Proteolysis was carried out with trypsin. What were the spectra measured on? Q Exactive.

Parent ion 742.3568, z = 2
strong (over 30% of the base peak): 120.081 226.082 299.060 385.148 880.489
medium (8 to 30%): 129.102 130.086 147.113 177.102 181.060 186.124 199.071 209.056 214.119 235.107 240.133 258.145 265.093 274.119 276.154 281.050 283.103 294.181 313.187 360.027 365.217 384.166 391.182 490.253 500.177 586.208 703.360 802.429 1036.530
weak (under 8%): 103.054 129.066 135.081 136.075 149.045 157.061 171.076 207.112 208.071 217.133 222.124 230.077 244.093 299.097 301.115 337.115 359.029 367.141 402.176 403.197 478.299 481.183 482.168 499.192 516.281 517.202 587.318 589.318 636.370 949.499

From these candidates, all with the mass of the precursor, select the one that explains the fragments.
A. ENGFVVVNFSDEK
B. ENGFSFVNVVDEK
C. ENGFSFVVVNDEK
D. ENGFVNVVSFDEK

B

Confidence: confident
Peak labels:
F immonium 120.081
b2-H2O 226.082
y2-H2O 258.145
y2 276.154
y1-H2O 129.102
y3 391.182
y1 147.113
y4 490.253
b3-H2O 283.103
y7 802.429
y6 703.360
int(VN) 214.119
y1-NH3 130.086
y9 1036.530
int(VNV) 313.187
int(FS) 235.107
int(VN-CO) 186.124
int(FS-CO) 207.112
y8 949.499
b3 301.115
y5 589.318
b2 244.093
b5-H2O 517.202